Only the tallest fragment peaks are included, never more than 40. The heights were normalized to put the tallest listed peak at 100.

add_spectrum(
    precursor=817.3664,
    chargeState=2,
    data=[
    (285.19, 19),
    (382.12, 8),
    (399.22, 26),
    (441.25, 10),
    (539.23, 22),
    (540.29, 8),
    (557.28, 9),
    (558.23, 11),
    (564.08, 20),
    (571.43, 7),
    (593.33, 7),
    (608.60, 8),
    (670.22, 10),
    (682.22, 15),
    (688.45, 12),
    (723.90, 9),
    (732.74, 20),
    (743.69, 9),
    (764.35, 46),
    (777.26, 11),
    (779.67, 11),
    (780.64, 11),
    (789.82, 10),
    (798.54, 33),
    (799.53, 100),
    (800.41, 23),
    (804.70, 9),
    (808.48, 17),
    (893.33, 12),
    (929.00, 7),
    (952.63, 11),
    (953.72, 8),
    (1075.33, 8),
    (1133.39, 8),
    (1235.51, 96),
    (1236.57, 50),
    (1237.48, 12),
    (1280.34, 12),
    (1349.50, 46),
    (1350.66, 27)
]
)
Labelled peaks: 593.33 y5; 952.63 y8; 1235.51 y11; 1349.50 y12; 743.69 y13²⁺; 285.19 b2; 399.22 b3; 682.22 b6; 382.12 b3-NH3; 808.48 precursor-H2O²⁺; 953.72 y8 13C; 1236.57 y11 13C; 1350.66 y12 13C
Candidate: FHNPGETEEEFAAR
Confidence in the match: 0.90
Could also be: n/a
PTMs: none | Formula: C71H100N20O25 | Monoisotopic mass: 1632.7168 Da | Cleavages seen: 5 of 13 | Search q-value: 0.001 | Stretches of unproven order: P4-E6, T7-E9, E10-R14

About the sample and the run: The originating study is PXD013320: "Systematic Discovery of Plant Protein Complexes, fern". Derived from Ceratopteris richardii. Sample details: run type: fraction series; material: frond extract; extract: native extract, size exclusion chromatography. Digested with trypsin. What were the spectra measured on? Orbitrap Fusion. Fragment m/z values are accurate only to about 0.5.